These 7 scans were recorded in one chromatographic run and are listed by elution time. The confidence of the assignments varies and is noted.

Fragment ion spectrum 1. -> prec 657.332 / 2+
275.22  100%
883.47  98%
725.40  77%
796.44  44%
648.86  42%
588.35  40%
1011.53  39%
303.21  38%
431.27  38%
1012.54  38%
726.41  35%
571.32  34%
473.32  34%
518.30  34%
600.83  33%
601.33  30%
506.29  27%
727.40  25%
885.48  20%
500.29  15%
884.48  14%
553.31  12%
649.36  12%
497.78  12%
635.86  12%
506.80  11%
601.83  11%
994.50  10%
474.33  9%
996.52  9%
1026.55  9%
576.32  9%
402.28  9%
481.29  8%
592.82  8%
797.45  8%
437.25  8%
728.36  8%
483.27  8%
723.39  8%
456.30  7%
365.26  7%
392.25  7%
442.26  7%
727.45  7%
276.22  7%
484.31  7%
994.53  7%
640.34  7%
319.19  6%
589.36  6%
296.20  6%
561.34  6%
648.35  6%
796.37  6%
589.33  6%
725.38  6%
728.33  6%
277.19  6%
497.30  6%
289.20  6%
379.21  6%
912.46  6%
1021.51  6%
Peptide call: [+26.0157]-IYQSAHDAINR
Probability correct: 0.75
Other contenders: none in contention
Annotation:
275.22  100% "a2"
883.47  98% "y8"
725.40  77% "y6"
796.44  44% "y7"
648.86  42% "?"
588.35  40% "y5"
1011.53  39% "y9"
303.21  38% "b2"
431.27  38% "b3"
1012.54  38% "?"
726.41  35% "?"
571.32  34% "b5-H2O or y5-NH3"
473.32  34% "y4"
518.30  34% "b4"
600.83  33% "?"
601.33  30% "?"
506.29  27% "y9++"
727.40  25% "?"
885.48  20% "?"
500.29  15% "b4-H2O"
884.48  14% "y8 M+1"
553.31  12% "?"
649.36  12% "?"
497.78  12% "?"
635.86  12% "?"
506.80  11% "?"
601.83  11% "?"
994.50  10% "y9-NH3"
474.33  9% "y4 M+1"
996.52  9% "?"
1026.55  9% "?"
576.32  9% "?"
402.28  9% "y3"
481.29  8% "?"
592.82  8% "?"
797.45  8% "y7 M+1"
437.25  8% "?"
728.36  8% "?"
483.27  8% "?"
723.39  8% "?"
456.30  7% "y4-NH3"
365.26  7% "?"
392.25  7% "?"
442.26  7% "y8++"
727.45  7% "?"
276.22  7% "?"
484.31  7% "?"
994.53  7% "?"
640.34  7% "?"
319.19  6% "?"
589.36  6% "b5"
296.20  6% "?"
561.34  6% "?"
648.35  6% "prec-H2O++"
796.37  6% "?"
589.33  6% "?"
725.38  6% "?"
728.33  6% "?"
277.19  6% "?"
497.30  6% "?"
289.20  6% "y2"
379.21  6% "?"
912.46  6% "b8"
1021.51  6% "?"

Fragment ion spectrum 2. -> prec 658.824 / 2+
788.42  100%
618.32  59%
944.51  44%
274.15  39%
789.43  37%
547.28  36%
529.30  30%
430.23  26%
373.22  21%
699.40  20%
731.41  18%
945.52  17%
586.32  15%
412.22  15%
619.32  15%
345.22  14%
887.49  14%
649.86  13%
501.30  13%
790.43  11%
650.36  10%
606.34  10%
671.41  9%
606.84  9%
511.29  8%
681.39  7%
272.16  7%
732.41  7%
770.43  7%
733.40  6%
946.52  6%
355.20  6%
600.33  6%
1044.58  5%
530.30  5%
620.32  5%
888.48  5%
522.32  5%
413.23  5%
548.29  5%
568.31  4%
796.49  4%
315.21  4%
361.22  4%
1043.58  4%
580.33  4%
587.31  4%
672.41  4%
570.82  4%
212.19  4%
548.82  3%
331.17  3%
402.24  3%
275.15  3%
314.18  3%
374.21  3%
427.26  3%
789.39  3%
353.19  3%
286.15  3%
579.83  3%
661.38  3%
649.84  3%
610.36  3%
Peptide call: SADVGVGIAGEEGR
Probability correct: 0.99
Other contenders: none in contention
Annotation:
788.42  100% "y8"
618.32  59% "y6"
944.51  44% "y10"
274.15  39% "b3"
789.43  37% "?"
547.28  36% "y5"
529.30  30% "b6"
430.23  26% "b5"
373.22  21% "b4"
699.40  20% "b8"
731.41  18% "y7"
945.52  17% "y10 M+1"
586.32  15% "b7"
412.22  15% "b5-H2O"
619.32  15% "y6 M+1"
345.22  14% "a4"
887.49  14% "y9"
649.86  13% "prec-H2O++"
501.30  13% "a6"
790.43  11% "?"
650.36  10% "?"
606.34  10% "y13-H2O++"
671.41  9% "a8"
606.84  9% "?"
511.29  8% "b6-H2O"
681.39  7% "b8-H2O"
272.16  7% "?"
732.41  7% "y7 M+1"
770.43  7% "?"
733.40  6% "?"
946.52  6% "?"
355.20  6% "b4-H2O"
600.33  6% "y6-H2O"
1044.58  5% "?"
530.30  5% "?"
620.32  5% "?"
888.48  5% "y9 M+1"
522.32  5% "y11++"
413.23  5% "?"
548.29  5% "y5 M+1"
568.31  4% "b7-H2O"
796.49  4% "?"
315.21  4% "?"
361.22  4% "y3"
1043.58  4% "y11"
580.33  4% "?"
587.31  4% "b7 M+1"
672.41  4% "?"
570.82  4% "?"
212.19  4% "?"
548.82  3% "?"
331.17  3% "?"
402.24  3% "a5"
275.15  3% "?"
314.18  3% "?"
374.21  3% "b4 M+1"
427.26  3% "?"
789.39  3% "y8 M+1"
353.19  3% "?"
286.15  3% "?"
579.83  3% "y12++"
661.38  3% "?"
649.84  3% "?"
610.36  3% "?"

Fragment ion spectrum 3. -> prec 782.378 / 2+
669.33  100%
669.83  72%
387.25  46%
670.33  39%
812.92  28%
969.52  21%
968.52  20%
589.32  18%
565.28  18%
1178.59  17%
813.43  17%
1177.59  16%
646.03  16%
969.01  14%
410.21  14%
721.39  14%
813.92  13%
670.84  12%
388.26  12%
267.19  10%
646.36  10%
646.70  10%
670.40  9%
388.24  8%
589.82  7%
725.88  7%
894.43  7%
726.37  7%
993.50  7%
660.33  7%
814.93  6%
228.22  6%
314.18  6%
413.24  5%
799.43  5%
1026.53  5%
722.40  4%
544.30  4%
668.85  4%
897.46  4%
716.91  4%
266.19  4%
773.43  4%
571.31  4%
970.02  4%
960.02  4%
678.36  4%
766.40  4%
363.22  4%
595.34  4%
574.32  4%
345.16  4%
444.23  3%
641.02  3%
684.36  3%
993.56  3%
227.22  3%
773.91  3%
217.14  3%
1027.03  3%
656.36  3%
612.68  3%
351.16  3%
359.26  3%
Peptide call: IIC[+57.0215]PSVESISN[+0.9840]GMR
Probability correct: 0.95
Other contenders: none in contention
Annotation:
669.33  100% "y12++"
669.83  72% "?"
387.25  46% "b3"
670.33  39% "?"
812.92  28% "?"
969.52  21% "?"
968.52  20% "?"
589.32  18% "y11++"
565.28  18% "y5"
1178.59  17% "?"
813.43  17% "?"
1177.59  16% "y11"
646.03  16% "?"
969.01  14% "?"
410.21  14% "?"
721.39  14% "?"
813.92  13% "?"
670.84  12% "?"
388.26  12% "?"
267.19  10% "?"
646.36  10% "?"
646.70  10% "?"
670.40  9% "b6"
388.24  8% "b3 M+1"
589.82  7% "?"
725.88  7% "y13++"
894.43  7% "y8"
726.37  7% "?"
993.50  7% "y9"
660.33  7% "?"
814.93  6% "?"
228.22  6% "?"
314.18  6% "?"
413.24  5% "?"
799.43  5% "b7"
1026.53  5% "?"
722.40  4% "?"
544.30  4% "?"
668.85  4% "?"
897.46  4% "?"
716.91  4% "?"
266.19  4% "?"
773.43  4% "prec-H2O++"
571.31  4% "b5"
970.02  4% "?"
960.02  4% "?"
678.36  4% "y6"
766.40  4% "?"
363.22  4% "y3"
595.34  4% "?"
574.32  4% "?"
345.16  4% "y3-H2O"
444.23  3% "?"
641.02  3% "?"
684.36  3% "?"
993.56  3% "?"
227.22  3% "b2"
773.91  3% "?"
217.14  3% "?"
1027.03  3% "?"
656.36  3% "?"
612.68  3% "?"
351.16  3% "?"
359.26  3% "a3"

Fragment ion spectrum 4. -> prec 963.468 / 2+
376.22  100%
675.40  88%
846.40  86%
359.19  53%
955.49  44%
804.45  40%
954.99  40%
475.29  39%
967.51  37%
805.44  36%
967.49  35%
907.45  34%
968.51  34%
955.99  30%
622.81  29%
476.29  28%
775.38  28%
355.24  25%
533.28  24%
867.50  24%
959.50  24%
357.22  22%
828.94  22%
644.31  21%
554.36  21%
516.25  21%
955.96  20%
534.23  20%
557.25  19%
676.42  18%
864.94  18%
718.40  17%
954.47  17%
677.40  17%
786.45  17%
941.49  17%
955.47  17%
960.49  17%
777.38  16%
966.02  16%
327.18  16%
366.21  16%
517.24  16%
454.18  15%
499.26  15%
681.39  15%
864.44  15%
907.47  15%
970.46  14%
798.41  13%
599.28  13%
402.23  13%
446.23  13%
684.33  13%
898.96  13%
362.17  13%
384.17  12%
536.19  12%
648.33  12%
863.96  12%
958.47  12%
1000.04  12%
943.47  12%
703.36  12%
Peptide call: ISGGSMNQALYESLVNDK
Probability correct: 0.99
Other contenders: none in contention
Annotation:
376.22  100% "y3"
675.40  88% "y6"
846.40  86% "b9"
359.19  53% "y3-NH3"
955.49  44% "?"
804.45  40% "y7"
954.99  40% "?"
475.29  39% "y4"
967.51  37% "y8"
805.44  36% "?"
967.49  35% "?"
907.45  34% "?"
968.51  34% "?"
955.99  30% "?"
622.81  29% "?"
476.29  28% "?"
775.38  28% "b8"
355.24  25% "?"
533.28  24% "b6"
867.50  24% "?"
959.50  24% "b10"
357.22  22% "?"
828.94  22% "?"
644.31  21% "?"
554.36  21% "?"
516.25  21% "?"
955.96  20% "?"
534.23  20% "?"
557.25  19% "?"
676.42  18% "y6 M+1"
864.94  18% "?"
718.40  17% "?"
954.47  17% "prec-H2O++"
677.40  17% "?"
786.45  17% "y7-H2O"
941.49  17% "b10-H2O"
955.47  17% "?"
960.49  17% "b10 M+1"
777.38  16% "?"
966.02  16% "?"
327.18  16% "?"
366.21  16% "?"
517.24  16% "?"
454.18  15% "?"
499.26  15% "?"
681.39  15% "?"
864.44  15% "?"
907.47  15% "?"
970.46  14% "?"
798.41  13% "?"
599.28  13% "?"
402.23  13% "b5"
446.23  13% "?"
684.33  13% "?"
898.96  13% "?"
362.17  13% "?"
384.17  12% "b5-H2O"
536.19  12% "?"
648.33  12% "?"
863.96  12% "?"
958.47  12% "?"
1000.04  12% "?"
943.47  12% "?"
703.36  12% "?"

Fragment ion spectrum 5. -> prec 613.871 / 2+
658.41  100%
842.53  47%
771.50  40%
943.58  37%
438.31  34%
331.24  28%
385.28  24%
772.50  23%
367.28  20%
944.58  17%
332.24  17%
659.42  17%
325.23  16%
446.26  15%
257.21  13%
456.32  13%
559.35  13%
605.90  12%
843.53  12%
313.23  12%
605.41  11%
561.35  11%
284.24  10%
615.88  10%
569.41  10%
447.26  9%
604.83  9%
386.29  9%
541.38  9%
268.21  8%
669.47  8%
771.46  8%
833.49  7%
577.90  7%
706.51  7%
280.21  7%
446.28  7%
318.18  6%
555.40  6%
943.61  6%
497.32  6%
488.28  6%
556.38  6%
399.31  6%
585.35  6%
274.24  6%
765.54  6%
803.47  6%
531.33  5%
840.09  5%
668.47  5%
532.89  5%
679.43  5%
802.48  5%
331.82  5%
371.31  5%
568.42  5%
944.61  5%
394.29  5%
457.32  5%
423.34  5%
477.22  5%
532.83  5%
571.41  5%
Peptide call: GLLTAIVIDPSK
Probability correct: 0.99
Other contenders: none in contention
Annotation:
658.41  100% "y6"
842.53  47% "y8"
771.50  40% "y7"
943.58  37% "y9"
438.31  34% "b5-H2O"
331.24  28% "y3"
385.28  24% "b4"
772.50  23% "y7 M+1"
367.28  20% "b4-H2O"
944.58  17% "?"
332.24  17% "?"
659.42  17% "y6 M+1"
325.23  16% "?"
446.26  15% "y4"
257.21  13% "?"
456.32  13% "b5"
559.35  13% "y5"
605.90  12% "?"
843.53  12% "y8 M+1"
313.23  12% "y3-H2O"
605.41  11% "?"
561.35  11% "?"
284.24  10% "b3"
615.88  10% "?"
569.41  10% "b6"
447.26  9% "?"
604.83  9% "prec-H2O++"
386.29  9% "?"
541.38  9% "y5-H2O or a6"
268.21  8% "?"
669.47  8% "?"
771.46  8% "?"
833.49  7% "?"
577.90  7% "?"
706.51  7% "?"
280.21  7% "?"
446.28  7% "?"
318.18  6% "?"
555.40  6% "?"
943.61  6% "?"
497.32  6% "?"
488.28  6% "?"
556.38  6% "?"
399.31  6% "?"
585.35  6% "y11++"
274.24  6% "?"
765.54  6% "?"
803.47  6% "?"
531.33  5% "?"
840.09  5% "?"
668.47  5% "b7"
532.89  5% "?"
679.43  5% "?"
802.48  5% "?"
331.82  5% "?"
371.31  5% "?"
568.42  5% "?"
944.61  5% "?"
394.29  5% "?"
457.32  5% "b5 M+1"
423.34  5% "?"
477.22  5% "?"
532.83  5% "?"
571.41  5% "?"

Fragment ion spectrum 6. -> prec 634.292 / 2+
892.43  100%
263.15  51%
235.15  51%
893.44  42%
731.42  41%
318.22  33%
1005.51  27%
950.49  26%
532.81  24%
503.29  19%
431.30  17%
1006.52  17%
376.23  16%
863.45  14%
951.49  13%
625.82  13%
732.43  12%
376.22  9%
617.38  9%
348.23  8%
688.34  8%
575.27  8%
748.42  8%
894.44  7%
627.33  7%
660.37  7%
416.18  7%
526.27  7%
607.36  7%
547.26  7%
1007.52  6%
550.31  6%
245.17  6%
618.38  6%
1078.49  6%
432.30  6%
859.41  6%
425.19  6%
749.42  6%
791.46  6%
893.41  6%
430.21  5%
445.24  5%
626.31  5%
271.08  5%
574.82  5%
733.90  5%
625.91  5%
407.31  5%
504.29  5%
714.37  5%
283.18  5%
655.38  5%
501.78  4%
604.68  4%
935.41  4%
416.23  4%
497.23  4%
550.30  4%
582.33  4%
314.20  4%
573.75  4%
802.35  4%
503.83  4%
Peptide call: DFIC[+57.0215]N[+0.9840]WLGNK
Probability correct: 0.95
Other contenders: none in contention
Annotation:
892.43  100% "y7"
263.15  51% "b2"
235.15  51% "a2"
893.44  42% "?"
731.42  41% "?"
318.22  33% "y3"
1005.51  27% "y8"
950.49  26% "b7"
532.81  24% "?"
503.29  19% "y8++"
431.30  17% "y4"
1006.52  17% "y8 M+1"
376.23  16% "b3"
863.45  14% "?"
951.49  13% "b7 M+1"
625.82  13% "?"
732.43  12% "y6"
376.22  9% "?"
617.38  9% "y5"
348.23  8% "a3"
688.34  8% "?"
575.27  8% "?"
748.42  8% "?"
894.44  7% "?"
627.33  7% "?"
660.37  7% "?"
416.18  7% "?"
526.27  7% "?"
607.36  7% "?"
547.26  7% "?"
1007.52  6% "?"
550.31  6% "?"
245.17  6% "b2-H2O"
618.38  6% "?"
1078.49  6% "?"
432.30  6% "y4 M+1"
859.41  6% "?"
425.19  6% "?"
749.42  6% "?"
791.46  6% "?"
893.41  6% "y7 M+1"
430.21  5% "?"
445.24  5% "?"
626.31  5% "?"
271.08  5% "?"
574.82  5% "?"
733.90  5% "?"
625.91  5% "?"
407.31  5% "?"
504.29  5% "?"
714.37  5% "y6-H2O"
283.18  5% "?"
655.38  5% "?"
501.78  4% "?"
604.68  4% "?"
935.41  4% "?"
416.23  4% "?"
497.23  4% "?"
550.30  4% "?"
582.33  4% "?"
314.20  4% "?"
573.75  4% "?"
802.35  4% "?"
503.83  4% "?"

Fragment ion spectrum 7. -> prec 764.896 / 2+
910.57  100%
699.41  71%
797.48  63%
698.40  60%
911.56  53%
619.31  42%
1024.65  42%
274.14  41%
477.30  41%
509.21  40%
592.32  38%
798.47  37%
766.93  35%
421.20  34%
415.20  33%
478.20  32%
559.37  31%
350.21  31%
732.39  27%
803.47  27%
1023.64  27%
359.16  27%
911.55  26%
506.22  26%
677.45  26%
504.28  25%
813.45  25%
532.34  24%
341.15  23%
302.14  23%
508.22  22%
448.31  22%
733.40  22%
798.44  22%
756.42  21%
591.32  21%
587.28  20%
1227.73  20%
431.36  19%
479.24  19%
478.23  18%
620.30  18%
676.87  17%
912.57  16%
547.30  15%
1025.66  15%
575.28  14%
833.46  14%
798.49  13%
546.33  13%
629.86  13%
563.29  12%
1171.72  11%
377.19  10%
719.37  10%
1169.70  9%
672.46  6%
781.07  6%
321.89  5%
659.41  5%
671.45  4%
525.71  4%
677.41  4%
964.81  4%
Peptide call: N[+0.9840]GEGFLLVYSITSK
Probability correct: 0.90
Other contenders: none in contention
Annotation:
910.57  100% "y8"
699.41  71% "?"
797.48  63% "y7"
698.40  60% "y6"
911.56  53% "?"
619.31  42% "b6"
1024.65  42% "?"
274.14  41% "a3"
477.30  41% "?"
509.21  40% "?"
592.32  38% "?"
798.47  37% "?"
766.93  35% "?"
421.20  34% "?"
415.20  33% "?"
478.20  32% "?"
559.37  31% "?"
350.21  31% "?"
732.39  27% "b7"
803.47  27% "a8"
1023.64  27% "y9"
359.16  27% "b4"
911.55  26% "y8 M+1"
506.22  26% "b5"
677.45  26% "?"
504.28  25% "?"
813.45  25% "b8-H2O"
532.34  24% "?"
341.15  23% "b4-H2O"
302.14  23% "b3"
508.22  22% "?"
448.31  22% "y4"
733.40  22% "?"
798.44  22% "y7 M+1"
756.42  21% "?"
591.32  21% "a6"
587.28  20% "?"
1227.73  20% "y11"
431.36  19% "y4-NH3"
479.24  19% "?"
478.23  18% "?"
620.30  18% "b6 M+1"
676.87  17% "?"
912.57  16% "?"
547.30  15% "?"
1025.66  15% "?"
575.28  14% "?"
833.46  14% "?"
798.49  13% "?"
546.33  13% "?"
629.86  13% "?"
563.29  12% "?"
1171.72  11% "?"
377.19  10% "?"
719.37  10% "?"
1169.70  9% "?"
672.46  6% "?"
781.07  6% "?"
321.89  5% "?"
659.41  5% "?"
671.45  4% "?"
525.71  4% "?"
677.41  4% "?"
964.81  4% "?"

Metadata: Organism of origin: Saccharomyces cerevisiae. Experimental condition: strain: BY4741; material: isolated vacuoles; genotype: vps35 deletion; time: stationary phase. The digesting enzyme was trypsin. Fragment masses are of low resolution, good to about 0.5 m/z.